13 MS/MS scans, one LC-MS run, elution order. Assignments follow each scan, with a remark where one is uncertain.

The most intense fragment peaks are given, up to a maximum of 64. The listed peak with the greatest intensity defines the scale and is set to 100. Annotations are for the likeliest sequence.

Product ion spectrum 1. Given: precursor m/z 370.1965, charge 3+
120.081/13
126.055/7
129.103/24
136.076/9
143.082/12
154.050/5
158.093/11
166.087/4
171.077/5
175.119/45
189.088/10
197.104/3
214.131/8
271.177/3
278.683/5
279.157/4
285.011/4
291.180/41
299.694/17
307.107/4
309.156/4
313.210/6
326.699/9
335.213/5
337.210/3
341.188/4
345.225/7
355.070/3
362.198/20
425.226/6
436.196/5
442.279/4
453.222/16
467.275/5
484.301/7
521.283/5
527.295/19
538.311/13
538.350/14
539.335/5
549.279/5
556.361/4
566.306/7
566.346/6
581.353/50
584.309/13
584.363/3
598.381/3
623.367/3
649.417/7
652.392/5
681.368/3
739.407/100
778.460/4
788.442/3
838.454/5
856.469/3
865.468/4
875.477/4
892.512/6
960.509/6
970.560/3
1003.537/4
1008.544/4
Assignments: imm(F) at 120.081; y1+ at 166.087; a2+ at 189.088; y8+++ at 341.188; y5+ at 649.417; y6+ at 778.460; y7-NH3+ at 875.477; y7+ at 892.512; y8-H2O+ at 1003.537
Putative IDs:
- SENEARKKF (90%)
Matched intensity: 9%
Protein match: Serine/threonine-protein kinase SIK1 (SIK1, P57059)
Stretches of unproven order: A5-K8

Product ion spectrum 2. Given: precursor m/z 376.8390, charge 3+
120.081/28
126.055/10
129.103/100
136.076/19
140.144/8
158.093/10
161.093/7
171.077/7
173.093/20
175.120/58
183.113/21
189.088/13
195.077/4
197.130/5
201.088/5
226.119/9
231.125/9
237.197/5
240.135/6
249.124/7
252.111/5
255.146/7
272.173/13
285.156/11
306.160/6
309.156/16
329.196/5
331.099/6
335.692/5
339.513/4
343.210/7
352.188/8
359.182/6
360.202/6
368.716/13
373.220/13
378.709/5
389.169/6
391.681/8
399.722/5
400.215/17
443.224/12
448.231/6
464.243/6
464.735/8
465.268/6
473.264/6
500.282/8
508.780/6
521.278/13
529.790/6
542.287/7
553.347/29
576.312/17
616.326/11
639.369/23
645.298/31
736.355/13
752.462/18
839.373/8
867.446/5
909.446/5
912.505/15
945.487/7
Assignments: y1-NH3+ at 158.093; a2+ at 161.093; b2-H2O+ at 171.077; y1+ at 175.120; b2+ at 189.088; y2+ at 306.160; y6++ at 391.681; y3+ at 443.224; y4+ at 542.287; y5+ at 645.298; y7+ at 839.373
Putative IDs:
- STTGHCVHMR (99%)
Matched intensity: 21%
Stretches of unproven order: S1-T2

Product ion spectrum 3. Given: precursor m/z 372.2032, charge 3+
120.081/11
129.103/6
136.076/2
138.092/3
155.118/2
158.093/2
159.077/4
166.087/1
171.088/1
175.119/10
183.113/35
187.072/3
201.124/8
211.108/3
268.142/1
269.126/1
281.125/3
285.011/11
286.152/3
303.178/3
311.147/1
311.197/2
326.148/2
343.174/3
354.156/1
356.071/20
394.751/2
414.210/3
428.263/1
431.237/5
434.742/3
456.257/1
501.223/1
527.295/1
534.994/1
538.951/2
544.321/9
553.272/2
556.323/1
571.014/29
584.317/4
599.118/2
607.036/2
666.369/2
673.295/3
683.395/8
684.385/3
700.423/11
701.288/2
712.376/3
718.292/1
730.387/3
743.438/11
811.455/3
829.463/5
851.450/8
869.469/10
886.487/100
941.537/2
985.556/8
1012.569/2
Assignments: y1-NH3+ at 158.093; int(GE-CO) at 159.077; y1+ at 175.119; int(GE) at 187.072; a2+ at 201.124; b2-H2O+ at 211.108; y2-NH3+ at 286.152; y2+ at 303.178; int(GER) at 343.174; y3-NH3+ at 414.210; y3+ at 431.237; y7-H2O++ at 434.742; int(GERL) at 456.257; y4-NH3+ at 527.295; y4+ at 544.321; b5-H2O+ at 553.272; y5-NH3+ at 683.395; y5+ at 700.423; y6-H2O+ at 811.455; y6+ at 829.463; y7+ at 886.487; y8+ at 985.556
Putative IDs:
- EVGERLQQR (99%)
Matched intensity: 50%
Protein match: Plectin (PLEC, Q15149)
Stretches of unproven order: none

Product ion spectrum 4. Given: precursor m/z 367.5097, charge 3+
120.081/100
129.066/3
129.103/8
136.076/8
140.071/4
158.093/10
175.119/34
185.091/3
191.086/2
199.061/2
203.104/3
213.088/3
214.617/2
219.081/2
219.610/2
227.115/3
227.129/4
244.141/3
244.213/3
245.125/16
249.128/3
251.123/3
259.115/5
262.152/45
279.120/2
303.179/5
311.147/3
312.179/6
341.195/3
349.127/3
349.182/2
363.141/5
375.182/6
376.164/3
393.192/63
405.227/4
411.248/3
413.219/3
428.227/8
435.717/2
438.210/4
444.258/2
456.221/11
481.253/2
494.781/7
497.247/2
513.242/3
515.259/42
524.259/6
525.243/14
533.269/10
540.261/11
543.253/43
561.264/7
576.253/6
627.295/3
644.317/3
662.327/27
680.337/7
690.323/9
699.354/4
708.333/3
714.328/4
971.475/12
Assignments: imm(F) at 120.081; y1-NH3+ at 158.093; y1+ at 175.119; int(MS-CO) at 191.086; a2+ at 203.104; b2-H2O+ at 213.088; int(MS) at 219.081; y2-H2O+ at 244.141; y2-NH3+ at 245.125; int(FM-CO) at 251.123; y2+ at 262.152; int(FM) at 279.120; y3-H2O+ at 375.182; y3-NH3+ at 376.164; y3+ at 393.192; y7++ at 435.717; b4-H2O+ at 456.221; a5+ at 533.269; y4+ at 540.261; b5-H2O+ at 543.253; b5+ at 561.264; y5+ at 627.295; a6+ at 680.337; b6-H2O+ at 690.323; b6+ at 708.333; y6+ at 714.328; y8+ at 971.475
Putative IDs:
- ETRSSFMSR (99%)
Matched intensity: 66%
Protein match: Serine/threonine-protein kinase N2 (PKN2, Q16513)
Stretches of unproven order: none

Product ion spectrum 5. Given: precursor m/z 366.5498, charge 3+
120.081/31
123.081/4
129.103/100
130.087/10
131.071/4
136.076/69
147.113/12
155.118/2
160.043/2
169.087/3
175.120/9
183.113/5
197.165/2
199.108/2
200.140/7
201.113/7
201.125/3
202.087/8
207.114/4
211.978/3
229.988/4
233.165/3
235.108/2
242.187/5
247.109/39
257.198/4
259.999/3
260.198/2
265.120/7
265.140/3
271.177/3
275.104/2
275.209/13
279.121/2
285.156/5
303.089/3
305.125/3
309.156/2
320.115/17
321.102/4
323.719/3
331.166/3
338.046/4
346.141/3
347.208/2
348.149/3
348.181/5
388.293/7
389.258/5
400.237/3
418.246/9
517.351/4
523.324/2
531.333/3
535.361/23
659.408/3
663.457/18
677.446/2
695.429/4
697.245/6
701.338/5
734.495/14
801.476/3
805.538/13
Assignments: imm(F) at 120.081; y1-H2O+ at 129.103; y1-NH3+ at 130.087; imm(Y) at 136.076; y1+ at 147.113; int(AK) at 200.140; int(YA-CO) at 207.114; int(YA) at 235.108; int(LK) at 242.187; y2-H2O+ at 257.198; a2+ at 265.120; int(AAK) at 271.177; b2-H2O+ at 275.104; y2+ at 275.209; y5-NH3++ at 323.719; b3-H2O+ at 346.141; int(AKF) at 347.208; y3+ at 388.293; int(KFL) at 389.258; int(AAKF) at 418.246; y4-H2O+ at 517.351; y4+ at 535.361; y5+ at 663.457; y6+ at 734.495; y7+ at 805.538
Putative IDs:
- EYAAKFLKK (50%)
- EYAAKFIKK (50%)
Mass alone cannot separate the I and L versions.

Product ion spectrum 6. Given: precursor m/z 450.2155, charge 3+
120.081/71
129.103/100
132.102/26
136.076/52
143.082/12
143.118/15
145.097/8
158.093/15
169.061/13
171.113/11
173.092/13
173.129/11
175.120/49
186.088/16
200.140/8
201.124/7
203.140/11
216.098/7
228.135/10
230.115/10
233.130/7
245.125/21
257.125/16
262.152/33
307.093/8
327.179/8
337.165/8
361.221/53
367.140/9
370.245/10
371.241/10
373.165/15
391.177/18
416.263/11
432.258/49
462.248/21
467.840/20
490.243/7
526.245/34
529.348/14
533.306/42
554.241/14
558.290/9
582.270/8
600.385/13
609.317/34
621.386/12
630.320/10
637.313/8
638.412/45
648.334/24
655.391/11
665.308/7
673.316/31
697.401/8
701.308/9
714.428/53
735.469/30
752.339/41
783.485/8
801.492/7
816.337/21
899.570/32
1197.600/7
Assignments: imm(F) at 120.081; imm(Y) at 136.076; y1-NH3+ at 158.093; y1+ at 175.120; y2-NH3+ at 245.125; y2+ at 262.152; b3-CH4SO+ at 327.179; y3+ at 361.221; b3-H2O+ at 373.165; b3+ at 391.177; y4+ at 432.258; b4-CH4SO+ at 490.243; a4+ at 526.245; y5+ at 533.306; b4+ at 554.241; int(RYFD) at 582.270; y6-H2O+ at 630.320; b5-CH4SO+ at 637.313; y6+ at 648.334; a5+ at 673.316; b5+ at 701.308; b6-CH4SO+ at 752.339; b6+ at 816.337; y10-CH4SO+ at 1197.600
Putative IDs:
- SM(+15.99)RYFDTAVSR (99%)
Matched intensity: 48%
Protein match: HLA class I histocompatibility antigen, C alpha chain (HLA-C, P10321)
Stretches of unproven order: S1-R3

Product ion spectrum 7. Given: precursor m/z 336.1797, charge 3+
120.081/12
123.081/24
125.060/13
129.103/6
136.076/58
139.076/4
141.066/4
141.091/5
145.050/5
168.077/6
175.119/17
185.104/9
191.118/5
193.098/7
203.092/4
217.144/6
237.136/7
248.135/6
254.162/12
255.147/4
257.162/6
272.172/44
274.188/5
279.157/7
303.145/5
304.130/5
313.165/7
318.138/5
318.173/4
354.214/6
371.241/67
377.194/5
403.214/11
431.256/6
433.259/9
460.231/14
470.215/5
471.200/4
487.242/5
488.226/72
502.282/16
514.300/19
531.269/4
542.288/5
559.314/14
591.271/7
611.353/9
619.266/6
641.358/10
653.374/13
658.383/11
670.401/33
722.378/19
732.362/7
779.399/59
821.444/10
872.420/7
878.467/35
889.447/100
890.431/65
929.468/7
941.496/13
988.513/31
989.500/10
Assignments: imm(Y) at 136.076; b2-H2O+ at 168.077; int(PR) at 254.162; y2-NH3+ at 257.162; y2+ at 274.188; y3-NH3+ at 354.214; y3+ at 371.241; int(GYR) at 377.194; b4-H2O+ at 487.242; b4-NH3+ at 488.226; y4+ at 502.282; b5-NH3+ at 619.266; y5-NH3+ at 641.358; y5+ at 658.383; y6+ at 821.444; b7-NH3+ at 872.420; y7+ at 878.467; b7+ at 889.447
Putative IDs:
- QGYRMPRV (99%)
Matched intensity: 43%
Protein match: Tyrosine-protein kinase Lyn (LYN, P07948)
Stretches of unproven order: none

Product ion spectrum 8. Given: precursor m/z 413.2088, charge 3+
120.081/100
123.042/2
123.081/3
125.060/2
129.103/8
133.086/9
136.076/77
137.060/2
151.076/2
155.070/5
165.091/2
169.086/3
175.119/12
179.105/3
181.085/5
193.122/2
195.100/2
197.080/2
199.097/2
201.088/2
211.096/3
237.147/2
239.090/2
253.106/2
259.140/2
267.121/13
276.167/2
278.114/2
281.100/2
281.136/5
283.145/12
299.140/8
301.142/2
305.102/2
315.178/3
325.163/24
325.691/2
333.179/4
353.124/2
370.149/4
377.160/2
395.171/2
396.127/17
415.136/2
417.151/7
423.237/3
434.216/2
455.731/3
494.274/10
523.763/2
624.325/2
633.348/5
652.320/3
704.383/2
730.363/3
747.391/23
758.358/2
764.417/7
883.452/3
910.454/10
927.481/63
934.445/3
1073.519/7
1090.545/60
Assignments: imm(F) at 120.081; imm(Y) at 136.076; y1+ at 175.119; y2-NH3+ at 259.140; y2+ at 276.167; int(YN) at 278.114; a2+ at 283.145; y5++ at 325.691; y3+ at 423.237; int(YNR) at 434.216; y7-NH3++ at 455.731; y4+ at 494.274; y5-NH3+ at 633.348; y6-NH3+ at 747.391; y6+ at 764.417; y7-NH3+ at 910.454; y7+ at 927.481; y8-NH3+ at 1073.519; y8+ at 1090.545
Putative IDs:
- FYYNRAFTR (99%)
Matched intensity: 68%
Protein match: Olfactomedin-like protein 2B (OLFML2B, Q68BL8)
Stretches of unproven order: none

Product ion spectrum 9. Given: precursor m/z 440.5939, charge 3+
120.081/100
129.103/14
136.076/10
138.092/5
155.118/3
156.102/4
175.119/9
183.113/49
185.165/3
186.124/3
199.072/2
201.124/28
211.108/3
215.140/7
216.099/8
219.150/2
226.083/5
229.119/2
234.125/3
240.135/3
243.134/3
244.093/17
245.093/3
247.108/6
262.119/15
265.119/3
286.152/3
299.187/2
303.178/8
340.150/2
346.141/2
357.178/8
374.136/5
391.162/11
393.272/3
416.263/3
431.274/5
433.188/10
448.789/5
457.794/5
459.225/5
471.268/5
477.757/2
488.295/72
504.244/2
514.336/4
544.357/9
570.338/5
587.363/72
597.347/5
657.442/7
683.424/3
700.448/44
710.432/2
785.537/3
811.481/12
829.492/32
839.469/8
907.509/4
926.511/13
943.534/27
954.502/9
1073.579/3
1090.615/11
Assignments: imm(Y) at 136.076; a2+ at 265.119; y6++ at 393.272; y3+ at 416.263; y7-H2O++ at 448.789; y7++ at 457.794; y8++ at 514.336; y4+ at 544.357; y5+ at 657.442; y6+ at 785.537
Putative IDs:
- EYLEKIKQRL (99%)
Matched intensity: 7%
Protein match: Histone deacetylase 1 (HDAC1, Q13547)
Stretches of unproven order: E1-Y2, Q8-L10

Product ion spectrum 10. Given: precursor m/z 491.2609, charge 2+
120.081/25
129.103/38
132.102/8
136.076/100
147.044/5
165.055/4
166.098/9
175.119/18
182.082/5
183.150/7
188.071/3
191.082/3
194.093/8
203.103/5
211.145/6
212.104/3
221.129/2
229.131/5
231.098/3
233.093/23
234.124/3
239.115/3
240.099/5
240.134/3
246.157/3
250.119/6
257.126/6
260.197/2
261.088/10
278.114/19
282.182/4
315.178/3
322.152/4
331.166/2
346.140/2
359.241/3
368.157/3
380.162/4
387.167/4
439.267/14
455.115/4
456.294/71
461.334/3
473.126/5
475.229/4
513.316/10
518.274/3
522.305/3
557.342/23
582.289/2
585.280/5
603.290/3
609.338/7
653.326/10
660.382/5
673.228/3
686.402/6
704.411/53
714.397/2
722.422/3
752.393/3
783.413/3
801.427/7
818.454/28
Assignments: imm(F) at 120.081; imm(Y) at 136.076; y1+ at 175.119; int(PL-CO) at 183.150; int(PL) at 211.145; y2-NH3+ at 229.131; y2+ at 246.157; a2+ at 250.119; b2-NH3+ at 261.088; b2+ at 278.114; int(PLA) at 282.182; y3+ at 359.241; y4-NH3+ at 439.267; y4+ at 456.294; y5+ at 557.342; y6-H2O+ at 686.402; y6+ at 704.411; y7-NH3+ at 801.427; y7+ at 818.454
Putative IDs:
- YNFTPLAR (99%)
Matched intensity: 63%
Protein match: General transcription factor IIF subunit 1 (GTF2F1, P35269)
Stretches of unproven order: none

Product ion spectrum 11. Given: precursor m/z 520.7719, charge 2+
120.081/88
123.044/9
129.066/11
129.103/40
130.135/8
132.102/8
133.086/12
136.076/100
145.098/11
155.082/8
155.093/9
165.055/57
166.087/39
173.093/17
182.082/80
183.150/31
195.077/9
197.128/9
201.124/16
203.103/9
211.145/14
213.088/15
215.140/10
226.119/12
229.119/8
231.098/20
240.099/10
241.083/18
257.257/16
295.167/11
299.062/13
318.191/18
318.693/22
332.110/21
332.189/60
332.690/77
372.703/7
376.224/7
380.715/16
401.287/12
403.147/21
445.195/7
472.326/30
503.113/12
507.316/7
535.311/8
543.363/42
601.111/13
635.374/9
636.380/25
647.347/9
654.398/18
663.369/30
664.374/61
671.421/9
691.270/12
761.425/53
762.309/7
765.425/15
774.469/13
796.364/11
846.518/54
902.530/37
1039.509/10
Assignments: y1+ at 132.102; a2+ at 213.088; b2+ at 241.083; y3+ at 401.287; y4+ at 472.326; y5+ at 543.363; y6-NH3+ at 654.398; y6+ at 671.421; b7+ at 796.364
Putative IDs:
- (-17.03)-QEEQAARLL (90%)
Matched intensity: 11%
Protein match: Ras and Rab interactor 2 (RIN2, Q8WYP3)
Stretches of unproven order: Q1-E2

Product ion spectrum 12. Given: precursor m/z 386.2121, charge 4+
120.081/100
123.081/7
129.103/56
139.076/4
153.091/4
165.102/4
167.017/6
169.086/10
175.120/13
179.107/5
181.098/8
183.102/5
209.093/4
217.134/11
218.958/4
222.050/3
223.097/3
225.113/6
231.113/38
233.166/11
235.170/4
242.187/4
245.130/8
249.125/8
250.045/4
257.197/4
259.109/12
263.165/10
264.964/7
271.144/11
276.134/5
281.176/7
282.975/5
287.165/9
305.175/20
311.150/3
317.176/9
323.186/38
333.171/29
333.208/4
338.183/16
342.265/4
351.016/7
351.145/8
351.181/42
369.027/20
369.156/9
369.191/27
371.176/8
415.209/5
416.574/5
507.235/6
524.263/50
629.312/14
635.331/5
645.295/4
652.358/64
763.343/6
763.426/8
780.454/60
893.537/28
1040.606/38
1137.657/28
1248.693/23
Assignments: imm(F) at 120.081; y1+ at 175.120; int(PF-CO) at 217.134; int(LK) at 242.187; int(PF) at 245.130; a2+ at 249.125; int(KK) at 257.197; b2-H2O+ at 259.109; int(FQ) at 276.134; y2+ at 338.183; y3-NH3+ at 507.235; y3+ at 524.263; y4-NH3+ at 635.331; y4+ at 652.358; y5-NH3+ at 763.426; y5+ at 780.454; y6+ at 893.537; y7+ at 1040.606; y8+ at 1137.657; y9-NH3+ at 1248.693
Putative IDs:
- EFQPFLKKWYR (99%)
Matched intensity: 50%
Protein match: Interferon-induced helicase C domain-containing protein 1 (IFIH1, Q9BYX4)
Stretches of unproven order: E1-Q3

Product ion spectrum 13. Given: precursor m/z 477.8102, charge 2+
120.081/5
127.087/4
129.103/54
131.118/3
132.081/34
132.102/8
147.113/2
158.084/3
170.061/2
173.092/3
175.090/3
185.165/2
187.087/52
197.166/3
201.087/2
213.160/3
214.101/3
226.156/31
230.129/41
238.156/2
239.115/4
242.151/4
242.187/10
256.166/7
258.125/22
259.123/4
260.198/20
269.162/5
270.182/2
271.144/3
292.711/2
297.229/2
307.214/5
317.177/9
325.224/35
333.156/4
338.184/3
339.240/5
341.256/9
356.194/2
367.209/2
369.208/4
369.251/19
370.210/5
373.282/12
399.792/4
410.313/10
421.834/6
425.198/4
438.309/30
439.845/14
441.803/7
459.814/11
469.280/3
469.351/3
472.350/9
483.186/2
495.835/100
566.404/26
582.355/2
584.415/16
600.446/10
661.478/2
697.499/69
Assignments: y1+ at 132.102; a2+ at 230.129; y2-H2O+ at 242.187; b2+ at 258.125; y2+ at 260.198; int(PKV) at 325.224; int(KVL) at 341.256; y3+ at 373.282; int(PKVL) at 438.309; int(KVLK) at 469.351; y4+ at 472.350; int(PKVLK) at 566.404; y5+ at 600.446; y6+ at 697.499
Putative IDs:
- AWPKVLKI (99%)
Matched intensity: 39%
Protein match: Band 4.1-like protein 3 (EPB41L3, Q9Y2J2)
Stretches of unproven order: A1-W2

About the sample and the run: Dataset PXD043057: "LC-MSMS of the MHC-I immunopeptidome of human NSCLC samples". Sample species: Homo sapiens. Experimental condition: material: lung tumor tissue; clinical group: non-small cell lung carcinoma; extract: MHC class I immunoprecipitation (W6/32), eluted peptides. Undigested sample; no protease applied. Instrument for these spectra: orbitrap.